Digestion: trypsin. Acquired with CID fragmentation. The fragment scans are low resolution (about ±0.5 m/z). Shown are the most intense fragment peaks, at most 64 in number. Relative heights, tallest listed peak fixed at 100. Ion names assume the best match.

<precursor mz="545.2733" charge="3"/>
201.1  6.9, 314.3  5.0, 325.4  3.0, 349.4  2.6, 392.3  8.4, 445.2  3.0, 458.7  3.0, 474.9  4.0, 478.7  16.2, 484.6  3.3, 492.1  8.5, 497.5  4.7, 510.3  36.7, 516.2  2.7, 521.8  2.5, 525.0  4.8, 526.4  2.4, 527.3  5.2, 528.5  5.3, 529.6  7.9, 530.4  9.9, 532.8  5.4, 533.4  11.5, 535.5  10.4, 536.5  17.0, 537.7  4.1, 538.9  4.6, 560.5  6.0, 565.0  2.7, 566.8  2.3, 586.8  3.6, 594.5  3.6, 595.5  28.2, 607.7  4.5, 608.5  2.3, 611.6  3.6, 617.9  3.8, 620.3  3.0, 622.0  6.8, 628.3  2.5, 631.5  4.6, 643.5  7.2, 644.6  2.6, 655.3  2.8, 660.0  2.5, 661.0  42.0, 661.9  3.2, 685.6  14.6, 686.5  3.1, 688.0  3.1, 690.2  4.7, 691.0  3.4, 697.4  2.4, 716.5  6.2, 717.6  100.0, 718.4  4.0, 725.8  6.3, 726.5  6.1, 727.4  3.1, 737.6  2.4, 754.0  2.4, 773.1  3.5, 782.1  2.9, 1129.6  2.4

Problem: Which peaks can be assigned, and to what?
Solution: b2 at 201.1, b3 at 314.3, y3 at 392.3, b4 at 445.2, y8++ at 474.9, y12+++ at 478.7, b9-H2O++ at 492.1, y9++ at 538.9, y10++ at 595.5, b11++ at 622.0, y11++ at 661.0, y12++ at 717.6, y13++ at 782.1, b10 at 1129.6

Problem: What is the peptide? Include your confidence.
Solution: AELMLQEADKIGC[Carbamidomethyl]R (very strong, 99%)

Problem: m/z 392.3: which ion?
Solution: m/z 392.3 is identified as y3, representing the last 3 residues (GCR), charge 1+.